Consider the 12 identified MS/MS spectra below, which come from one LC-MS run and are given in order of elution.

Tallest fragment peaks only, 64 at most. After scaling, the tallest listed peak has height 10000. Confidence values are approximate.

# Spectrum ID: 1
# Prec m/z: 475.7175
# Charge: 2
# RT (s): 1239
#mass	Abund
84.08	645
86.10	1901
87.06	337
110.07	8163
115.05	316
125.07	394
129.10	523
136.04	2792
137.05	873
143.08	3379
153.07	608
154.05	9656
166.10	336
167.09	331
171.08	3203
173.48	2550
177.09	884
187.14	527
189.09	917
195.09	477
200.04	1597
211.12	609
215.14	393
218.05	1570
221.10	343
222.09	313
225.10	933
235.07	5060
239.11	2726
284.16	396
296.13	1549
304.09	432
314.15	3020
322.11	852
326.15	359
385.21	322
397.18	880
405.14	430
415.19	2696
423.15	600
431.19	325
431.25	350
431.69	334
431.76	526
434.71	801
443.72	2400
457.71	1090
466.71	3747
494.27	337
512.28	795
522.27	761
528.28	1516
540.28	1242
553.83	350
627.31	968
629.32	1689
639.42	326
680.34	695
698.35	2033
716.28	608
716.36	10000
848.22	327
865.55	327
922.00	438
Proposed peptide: SM(ox)STITHSA
Conf.: 0.99
Formula: C37H63N11O16S
Theoretical neutral mass: 949.4175 Da
Matched intensity: 61%
Bonds covered: 7 of 8
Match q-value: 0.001
Species: Homo sapiens
Peak annotations: 86.10: L/I immonium, 110.07: H immonium, 171.08: b2-CH4SO, 177.09: y2, 187.14: int TI-CO, 189.09: int ST, 211.12: int TH-CO, 215.14: int TI, 221.10: int TH-H2O, 225.10: int HS, 235.07: b2, 239.11: int TH, 296.13: y3-H2O, 304.09: b3-H2O, 314.15: y3, 322.11: b3, 326.15: int THS, 397.18: y4-H2O, 405.14: b4-H2O, 415.19: y4, 423.15: b4, 431.19: b8++, 443.72: prec-CH4SO++, 466.71: prec-H2O++, 528.28: y5, 629.32: y6, 698.35: y7-H2O, 716.36: y7

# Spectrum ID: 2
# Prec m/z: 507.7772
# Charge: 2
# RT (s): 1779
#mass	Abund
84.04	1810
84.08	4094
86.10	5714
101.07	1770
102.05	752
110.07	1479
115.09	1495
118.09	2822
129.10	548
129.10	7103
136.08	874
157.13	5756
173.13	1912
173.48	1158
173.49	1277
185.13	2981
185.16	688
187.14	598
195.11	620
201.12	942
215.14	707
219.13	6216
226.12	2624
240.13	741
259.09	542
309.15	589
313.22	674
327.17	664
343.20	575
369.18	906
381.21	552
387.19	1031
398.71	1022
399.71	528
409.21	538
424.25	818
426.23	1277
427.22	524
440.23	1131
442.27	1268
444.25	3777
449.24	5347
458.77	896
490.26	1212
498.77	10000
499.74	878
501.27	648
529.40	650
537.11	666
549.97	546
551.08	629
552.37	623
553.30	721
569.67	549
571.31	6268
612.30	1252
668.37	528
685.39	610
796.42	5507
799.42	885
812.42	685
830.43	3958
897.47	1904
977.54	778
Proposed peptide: ALKEEPQTV
Conf.: 0.99
Formula: C44H75N11O16
Theoretical neutral mass: 1013.5393 Da
Matched intensity: 72%
Bonds covered: 7 of 8
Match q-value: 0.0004
Species: Homo sapiens
Peak annotations: 84.04: E-H2O immonium, 84.08: K-NH3 immonium, 86.10: L/I immonium, 101.07: Q immonium, 102.05: E immonium, 118.09: y1, 157.13: a2, 185.13: b2, 201.12: y2-H2O, 219.13: y2, 226.12: int PQ, 259.09: int EE, 309.15: int PQT-H2O, 313.22: b3, 327.17: int PQT, 369.18: int KEE-H2O, 387.19: int KEE, 398.71: b7++, 424.25: b4-H2O, 426.23: y4-H2O, 427.22: y4-NH3, 440.23: b8-H2O++, 442.27: b4, 444.25: y4, 449.24: b8++, 498.77: prec-H2O++, 553.30: b5-H2O, 571.31: b5, 668.37: b6, 796.42: b7, 812.42: y7-H2O, 830.43: y7, 897.47: b8

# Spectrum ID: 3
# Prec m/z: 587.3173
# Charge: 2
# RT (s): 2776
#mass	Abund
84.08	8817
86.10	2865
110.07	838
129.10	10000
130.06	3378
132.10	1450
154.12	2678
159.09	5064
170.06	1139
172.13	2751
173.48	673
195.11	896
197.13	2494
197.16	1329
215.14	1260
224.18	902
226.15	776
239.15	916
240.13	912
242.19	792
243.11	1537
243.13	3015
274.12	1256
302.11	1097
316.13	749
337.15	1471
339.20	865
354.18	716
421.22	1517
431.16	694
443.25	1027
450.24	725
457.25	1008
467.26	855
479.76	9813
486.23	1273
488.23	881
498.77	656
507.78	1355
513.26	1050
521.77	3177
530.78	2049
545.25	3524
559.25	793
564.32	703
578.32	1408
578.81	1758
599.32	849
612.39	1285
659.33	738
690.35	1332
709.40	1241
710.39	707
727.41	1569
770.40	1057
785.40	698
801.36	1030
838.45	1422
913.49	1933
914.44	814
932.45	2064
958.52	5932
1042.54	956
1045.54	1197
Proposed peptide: KLNQKDWEI
Conf.: 0.99
Formula: C53H84N14O16
Theoretical neutral mass: 1172.6190 Da
Matched intensity: 41%
Bonds covered: 7 of 8
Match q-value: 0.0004
Species: Homo sapiens
Peak annotations: 84.08: K-NH3 immonium, 86.10: L/I immonium, 132.10: y1, 159.09: W immonium, 224.18: b2-H2O, 242.19: b2, 243.13: y2-H2O, 339.20: b3-NH3, 431.16: int DWE, 457.25: b7++, 467.26: b4-NH3, 486.23: int NQKD, 513.26: b8-NH3++, 521.77: b8++, 559.25: int KDWE, 578.32: prec-H2O++, 578.81: prec-NH3++, 612.39: b5, 690.35: y5, 709.40: b6-H2O, 710.39: b6-NH3, 727.41: b6, 913.49: b7, 914.44: y7-H2O, 932.45: y7, 1042.54: b8, 1045.54: y8

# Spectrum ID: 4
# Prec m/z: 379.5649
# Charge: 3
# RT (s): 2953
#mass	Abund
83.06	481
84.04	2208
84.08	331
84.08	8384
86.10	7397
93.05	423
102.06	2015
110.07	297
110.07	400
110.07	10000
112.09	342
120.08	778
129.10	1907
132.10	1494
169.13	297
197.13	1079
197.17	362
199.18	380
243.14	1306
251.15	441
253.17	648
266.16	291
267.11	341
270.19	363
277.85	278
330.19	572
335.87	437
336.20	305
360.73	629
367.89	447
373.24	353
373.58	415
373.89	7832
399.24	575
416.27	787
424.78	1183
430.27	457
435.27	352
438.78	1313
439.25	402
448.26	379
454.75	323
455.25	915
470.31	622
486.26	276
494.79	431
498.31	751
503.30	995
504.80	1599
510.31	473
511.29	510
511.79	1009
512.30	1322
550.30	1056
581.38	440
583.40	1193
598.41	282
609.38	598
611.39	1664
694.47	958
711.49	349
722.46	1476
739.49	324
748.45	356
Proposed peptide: KLREVLHEL
Conf.: 0.99
Formula: C51H89N15O14
Theoretical neutral mass: 1135.6713 Da
Matched intensity: 69%
Bonds covered: 6 of 8
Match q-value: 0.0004
Species: Homo sapiens
Peak annotations: 84.04: E-H2O immonium, 84.08: K-NH3 immonium, 86.10: L/I immonium, 102.06: E immonium, 110.07: H immonium, 112.09: R-NH3 immonium, 132.10: y1, 243.14: y2-H2O, 251.15: int LH, 267.11: int HE, 270.19: int LR, 373.89: prec-NH3+++, 399.24: int LRE, 430.27: b7-NH3++, 438.78: b7++, 439.25: y7-H2O++, 448.26: y7++, 494.79: b8-NH3++, 498.31: int LREV, 503.30: b8++, 504.80: y8++, 510.31: b4-NH3, 511.29: y4, 609.38: b5-NH3, 711.49: a6, 722.46: b6-NH3, 739.49: b6

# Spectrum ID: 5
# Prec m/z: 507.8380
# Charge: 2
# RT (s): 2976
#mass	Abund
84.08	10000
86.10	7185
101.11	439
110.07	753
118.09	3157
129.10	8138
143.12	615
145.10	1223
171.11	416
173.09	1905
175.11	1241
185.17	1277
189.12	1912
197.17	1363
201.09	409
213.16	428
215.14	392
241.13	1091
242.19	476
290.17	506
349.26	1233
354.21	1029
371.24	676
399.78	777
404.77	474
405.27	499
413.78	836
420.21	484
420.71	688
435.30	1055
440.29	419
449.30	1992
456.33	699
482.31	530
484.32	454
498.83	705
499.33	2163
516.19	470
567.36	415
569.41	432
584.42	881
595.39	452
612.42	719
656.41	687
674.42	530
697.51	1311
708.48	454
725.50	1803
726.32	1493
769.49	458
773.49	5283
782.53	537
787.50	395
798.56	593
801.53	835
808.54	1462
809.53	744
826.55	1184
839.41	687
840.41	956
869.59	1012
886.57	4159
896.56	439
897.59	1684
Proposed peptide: KITRLITAV
Conf.: 0.99
Formula: C46H87N13O12
Theoretical neutral mass: 1013.6597 Da
Matched intensity: 65%
Bonds covered: 7 of 8
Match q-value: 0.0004
Species: Homo sapiens
Peak annotations: 84.08: K-NH3 immonium, 86.10: L/I immonium, 101.11: a1, 118.09: y1, 145.10: int TA-CO, 171.11: y2-H2O, 173.09: int TA, 189.12: y2, 215.14: int IT, 242.19: b2, 290.17: y3, 371.24: int ITR, 404.77: b7-H2O++, 405.27: b7-NH3++, 413.78: b7++, 440.29: b8-H2O++, 449.30: b8++, 482.31: b4-NH3, 484.32: int ITRL, 498.83: prec-H2O++, 499.33: b4, 584.42: a5, 595.39: b5-NH3, 612.42: b5, 697.51: a6, 708.48: b6-NH3, 725.50: b6, 773.49: y7, 798.56: a7, 808.54: b7-H2O, 826.55: b7, 869.59: a8, 886.57: y8, 897.59: b8

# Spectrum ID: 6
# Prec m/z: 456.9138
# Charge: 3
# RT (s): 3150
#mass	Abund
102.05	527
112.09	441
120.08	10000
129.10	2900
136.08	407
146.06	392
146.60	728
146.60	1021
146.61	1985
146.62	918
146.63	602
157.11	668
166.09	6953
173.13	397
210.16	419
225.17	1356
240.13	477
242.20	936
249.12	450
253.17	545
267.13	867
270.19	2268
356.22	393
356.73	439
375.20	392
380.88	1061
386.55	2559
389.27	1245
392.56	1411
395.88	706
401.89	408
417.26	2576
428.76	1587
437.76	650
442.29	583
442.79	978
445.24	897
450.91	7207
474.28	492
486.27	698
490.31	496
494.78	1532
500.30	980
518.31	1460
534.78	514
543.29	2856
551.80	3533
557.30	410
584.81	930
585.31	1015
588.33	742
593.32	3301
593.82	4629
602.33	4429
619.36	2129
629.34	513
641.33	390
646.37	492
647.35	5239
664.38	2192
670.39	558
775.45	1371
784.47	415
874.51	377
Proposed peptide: RLFTEKVNNTF
Conf.: 0.99
Formula: C62H97N17O18
Theoretical neutral mass: 1367.7197 Da
Matched intensity: 70%
Bonds covered: 9 of 10
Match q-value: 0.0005
Species: Homo sapiens
Peak annotations: 102.05: E immonium, 112.09: R-NH3 immonium, 120.08: F immonium, 166.09: y1, 242.20: a2, 249.12: y2-H2O, 253.17: b2-NH3, 267.13: y2, 270.19: b2, 389.27: a3, 417.26: b3, 428.76: b7-H2O++, 437.76: b7++, 450.91: prec-H2O+++, 486.27: b8-NH3++, 490.31: a4, 494.78: b8++, 500.30: b4-H2O, 518.31: b4, 543.29: b9-NH3++, 551.80: b9++, 593.32: b10-H2O++, 593.82: b10-NH3++, 602.33: b10++, 619.36: a5, 629.34: b5-H2O, 647.35: b5, 775.45: b6, 874.51: b7

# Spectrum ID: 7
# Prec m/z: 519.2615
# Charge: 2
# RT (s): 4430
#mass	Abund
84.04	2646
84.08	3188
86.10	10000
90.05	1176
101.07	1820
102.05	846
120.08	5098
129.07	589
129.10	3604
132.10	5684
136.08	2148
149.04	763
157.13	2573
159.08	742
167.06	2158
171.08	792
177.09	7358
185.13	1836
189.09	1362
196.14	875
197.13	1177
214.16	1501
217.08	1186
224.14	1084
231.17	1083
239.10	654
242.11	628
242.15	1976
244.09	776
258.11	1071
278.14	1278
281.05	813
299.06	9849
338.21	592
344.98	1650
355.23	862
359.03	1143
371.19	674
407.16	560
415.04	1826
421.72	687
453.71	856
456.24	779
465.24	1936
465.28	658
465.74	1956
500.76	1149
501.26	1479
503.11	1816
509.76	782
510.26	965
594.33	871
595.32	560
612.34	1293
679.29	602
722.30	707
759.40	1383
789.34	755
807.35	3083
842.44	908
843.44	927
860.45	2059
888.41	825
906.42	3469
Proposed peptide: ALSEYDQVL
Conf.: 0.99
Formula: C46H72N10O17
Theoretical neutral mass: 1036.5077 Da
Matched intensity: 33%
Bonds covered: 4 of 8
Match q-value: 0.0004
Peak annotations: 84.04: E-H2O immonium, 86.10: L/I immonium, 101.07: Q immonium, 102.05: E immonium, 132.10: y1, 136.08: Y immonium, 157.13: a2, 185.13: b2, 231.17: y2, 407.16: int YDQ, 679.29: b6, 789.34: b7-H2O, 807.35: b7, 888.41: b8-H2O, 906.42: b8
Looks chimeric with: QLIQEFTSA (2+), giving 90.05: y1, 177.09: y2, 242.15: b2, 278.14: y3, 355.23: b3, 612.34: b5, 759.40: b6, 860.45: b7

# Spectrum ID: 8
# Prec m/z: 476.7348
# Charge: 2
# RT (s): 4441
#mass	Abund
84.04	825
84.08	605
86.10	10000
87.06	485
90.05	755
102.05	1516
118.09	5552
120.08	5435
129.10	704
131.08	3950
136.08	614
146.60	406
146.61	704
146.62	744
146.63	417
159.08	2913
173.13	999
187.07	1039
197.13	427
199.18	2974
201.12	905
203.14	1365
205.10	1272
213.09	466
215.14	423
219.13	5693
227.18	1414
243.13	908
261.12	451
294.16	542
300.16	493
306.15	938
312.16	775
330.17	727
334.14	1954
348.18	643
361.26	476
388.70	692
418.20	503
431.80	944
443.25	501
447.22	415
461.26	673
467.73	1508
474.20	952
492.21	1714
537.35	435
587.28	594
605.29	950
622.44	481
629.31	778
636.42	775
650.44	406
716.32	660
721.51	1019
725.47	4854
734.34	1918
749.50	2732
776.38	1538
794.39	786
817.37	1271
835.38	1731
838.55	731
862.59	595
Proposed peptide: SAFGEIETV
Conf.: 0.99
Formula: C42H65N9O16
Theoretical neutral mass: 951.4549 Da
Matched intensity: 67%
Bonds covered: 6 of 8
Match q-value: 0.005
Species: Homo sapiens
Peak annotations: 84.04: E-H2O immonium, 86.10: L/I immonium, 102.05: E immonium, 118.09: y1, 120.08: F immonium, 131.08: a2, 159.08: b2, 187.07: int GE, 201.12: y2-H2O, 205.10: int FG, 215.14: int EI-CO, 219.13: y2, 243.13: int EI, 300.16: int GEI, 306.15: b3, 330.17: y3-H2O, 334.14: int FGE, 348.18: y3, 443.25: y4-H2O, 447.22: int FGEI, 461.26: y4, 467.73: prec-H2O++, 474.20: b5-H2O, 492.21: b5, 587.28: b6-H2O, 605.29: b6, 629.31: y6-H2O, 716.32: b7-H2O, 734.34: b7, 776.38: y7-H2O, 794.39: y7, 817.37: b8-H2O, 835.38: b8
Looks chimeric with: LLGPRLVLA (2+), giving 90.05: y1, 203.14: y2, 227.18: b2, 537.35: b5, 650.44: b6, 725.47: y7, 749.50: b7, 838.55: y8, 862.59: b8

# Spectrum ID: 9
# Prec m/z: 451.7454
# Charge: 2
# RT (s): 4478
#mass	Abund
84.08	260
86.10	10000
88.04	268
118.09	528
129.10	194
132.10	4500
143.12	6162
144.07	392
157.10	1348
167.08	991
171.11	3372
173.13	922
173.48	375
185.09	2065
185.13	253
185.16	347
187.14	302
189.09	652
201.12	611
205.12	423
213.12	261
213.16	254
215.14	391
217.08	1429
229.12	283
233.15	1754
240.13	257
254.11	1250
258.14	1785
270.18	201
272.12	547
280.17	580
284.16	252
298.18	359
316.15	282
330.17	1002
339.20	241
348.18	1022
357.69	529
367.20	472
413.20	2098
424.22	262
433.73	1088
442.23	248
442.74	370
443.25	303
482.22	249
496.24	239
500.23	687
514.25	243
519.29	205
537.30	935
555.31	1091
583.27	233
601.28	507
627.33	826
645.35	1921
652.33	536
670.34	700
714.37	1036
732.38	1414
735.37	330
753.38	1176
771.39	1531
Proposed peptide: GLSPSIDTL
Conf.: 0.99
Formula: C39H67N9O15
Theoretical neutral mass: 901.4757 Da
Matched intensity: 86%
Bonds covered: 6 of 8
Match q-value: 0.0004
Peak annotations: 86.10: L/I immonium, 88.04: D immonium, 132.10: y1, 143.12: a2, 157.10: int SP-CO, 167.08: int SP-H2O, 171.11: b2, 173.13: int LS-CO, 185.09: int SP, 189.09: int DT-CO, 201.12: int LS, 215.14: y2-H2O, 217.08: int DT, 229.12: int ID, 233.15: y2, 240.13: b3-H2O, 254.11: int SPS-H2O, 258.14: b3, 272.12: int SPS, 280.17: int LSP-H2O, 298.18: int LSP, 316.15: int SID, 330.17: y3-H2O, 348.18: y3, 413.20: int PSID, 424.22: b5-H2O, 442.23: b5, 442.74: prec-H2O++, 443.25: y4-H2O, 514.25: int PSIDT, 537.30: b6-H2O, 555.31: b6, 627.33: y6-H2O, 645.35: y6, 652.33: b7-H2O, 670.34: b7, 714.37: y7-H2O, 732.38: y7, 753.38: b8-H2O, 771.39: b8

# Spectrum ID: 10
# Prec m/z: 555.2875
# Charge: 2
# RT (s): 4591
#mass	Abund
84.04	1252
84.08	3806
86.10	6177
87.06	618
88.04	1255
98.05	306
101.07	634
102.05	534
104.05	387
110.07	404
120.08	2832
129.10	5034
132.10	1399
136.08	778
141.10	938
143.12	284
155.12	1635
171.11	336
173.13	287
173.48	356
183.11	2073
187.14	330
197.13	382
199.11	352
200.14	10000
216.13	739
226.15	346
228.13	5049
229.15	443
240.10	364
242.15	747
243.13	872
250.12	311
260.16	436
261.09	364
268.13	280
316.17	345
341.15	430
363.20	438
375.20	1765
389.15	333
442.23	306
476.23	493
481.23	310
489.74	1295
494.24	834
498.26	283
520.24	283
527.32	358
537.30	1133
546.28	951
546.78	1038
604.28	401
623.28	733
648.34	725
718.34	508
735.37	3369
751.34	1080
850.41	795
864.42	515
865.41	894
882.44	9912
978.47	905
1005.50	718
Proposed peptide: NLFSKMEQL
Conf.: 0.99
Formula: C49H80N12O15S
Theoretical neutral mass: 1108.5587 Da
Matched intensity: 73%
Bonds covered: 7 of 8
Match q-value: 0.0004
Species: Homo sapiens
Peak annotations: 84.04: E-H2O immonium, 84.08: K-NH3 immonium, 86.10: L/I immonium, 87.06: a1, 101.07: Q immonium, 102.05: E immonium, 104.05: M immonium, 120.08: F immonium, 132.10: y1, 200.14: a2, 216.13: int SK, 228.13: b2, 242.15: y2-H2O, 243.13: y2-NH3, 260.16: y2, 261.09: int ME, 363.20: int FSK, 375.20: b3, 389.15: int MEQ, 481.23: b8-NH3++, 489.74: b8++, 494.24: int FSKM, 498.26: y8++, 520.24: y4, 546.28: prec-H2O++, 546.78: prec-NH3++, 648.34: y5, 718.34: y6-NH3, 735.37: y6, 850.41: b7, 864.42: y7-H2O, 865.41: y7-NH3, 882.44: y7, 978.47: b8

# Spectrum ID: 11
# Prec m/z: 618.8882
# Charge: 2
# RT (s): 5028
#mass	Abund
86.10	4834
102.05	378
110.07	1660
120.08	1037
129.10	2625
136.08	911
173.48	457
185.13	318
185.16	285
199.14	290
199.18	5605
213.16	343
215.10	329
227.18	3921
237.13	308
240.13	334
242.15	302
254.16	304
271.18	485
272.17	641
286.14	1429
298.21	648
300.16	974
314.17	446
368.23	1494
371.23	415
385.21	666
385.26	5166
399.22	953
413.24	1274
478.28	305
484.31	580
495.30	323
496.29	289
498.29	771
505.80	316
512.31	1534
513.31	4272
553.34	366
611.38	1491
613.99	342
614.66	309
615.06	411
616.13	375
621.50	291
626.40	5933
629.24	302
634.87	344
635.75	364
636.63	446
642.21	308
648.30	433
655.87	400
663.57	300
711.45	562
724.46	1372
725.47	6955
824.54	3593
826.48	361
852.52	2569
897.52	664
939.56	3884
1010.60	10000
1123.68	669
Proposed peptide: LLADVVLQPRL
Conf.: 0.99
Formula: C57H101N15O15
Theoretical neutral mass: 1235.7602 Da
Matched intensity: 82%
Bonds covered: 9 of 10
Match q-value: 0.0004
Species: Homo sapiens
Peak annotations: 86.10: L/I immonium, 185.13: int LA, 185.16: int VL-CO, 199.14: int VV, 199.18: a2, 213.16: int VL, 215.10: int DV, 227.18: b2, 242.15: int LQ, 254.16: int PR, 271.18: y2-NH3, 286.14: int ADV, 298.21: b3, 300.16: int LAD, 314.17: int DVV, 368.23: y3-NH3, 385.21: int ADVV, 385.26: y3, 399.22: int LADV, 413.24: b4, 484.31: a5, 495.30: y4-H2O, 496.29: y4-NH3, 505.80: y9++, 512.31: b5, 513.31: y4, 553.34: b10++, 611.38: b6, 626.40: y5, 724.46: b7, 725.47: y6, 824.54: y7, 852.52: b8, 939.56: y8, 1010.60: y9, 1123.68: y10

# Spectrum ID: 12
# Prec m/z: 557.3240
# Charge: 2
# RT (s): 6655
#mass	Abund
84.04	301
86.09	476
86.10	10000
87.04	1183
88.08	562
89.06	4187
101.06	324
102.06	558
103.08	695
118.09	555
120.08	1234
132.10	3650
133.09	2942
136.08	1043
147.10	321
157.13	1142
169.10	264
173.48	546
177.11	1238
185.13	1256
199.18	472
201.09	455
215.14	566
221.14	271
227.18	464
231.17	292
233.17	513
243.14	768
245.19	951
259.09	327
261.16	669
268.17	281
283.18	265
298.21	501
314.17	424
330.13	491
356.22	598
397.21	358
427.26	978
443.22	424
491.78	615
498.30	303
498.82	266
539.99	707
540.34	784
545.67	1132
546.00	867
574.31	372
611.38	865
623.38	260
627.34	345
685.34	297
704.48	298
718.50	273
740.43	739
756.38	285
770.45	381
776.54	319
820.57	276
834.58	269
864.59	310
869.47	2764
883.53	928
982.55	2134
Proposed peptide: ALLELAEELL
Conf.: 0.99
Formula: C51H88N10O17
Theoretical neutral mass: 1112.6329 Da
Matched intensity: 54%
Bonds covered: 8 of 9
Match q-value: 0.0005
Species: Homo sapiens
Peak annotations: 84.04: E-H2O immonium, 86.10: L/I immonium, 102.06: E immonium, 132.10: y1, 157.13: a2, 185.13: b2, 201.09: int AE, 215.14: int LE-CO, 227.18: y2-H2O, 243.14: int LE, 245.19: y2, 259.09: int EE, 298.21: b3, 314.17: int ELA, 330.13: int AEE, 356.22: y3-H2O, 427.26: b4, 443.22: int ELAE, 540.34: b5, 574.31: y5, 611.38: b6, 740.43: b7, 869.47: b8, 982.55: b9

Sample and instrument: Sample species: Homo sapiens. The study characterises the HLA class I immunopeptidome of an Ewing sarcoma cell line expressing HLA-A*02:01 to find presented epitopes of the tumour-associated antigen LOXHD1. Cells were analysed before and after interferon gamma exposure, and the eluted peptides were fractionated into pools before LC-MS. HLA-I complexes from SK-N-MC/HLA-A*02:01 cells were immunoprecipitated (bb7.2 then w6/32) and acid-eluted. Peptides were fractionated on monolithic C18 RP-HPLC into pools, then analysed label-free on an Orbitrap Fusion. Sample details: run type: fraction series; strain: SK-N-MC expressing HLA-A*02:01; material: cells; health: Ewing sarcoma; treatment: interferon gamma; dose: 100 IU/mL; time: 24 h; extract: HLA class I peptides (bb7.2 immunoprecipitation); fraction: 10. These are peptides measured without any protease digest. Data were collected with HCD fragmentation on Orbitrap Fusion.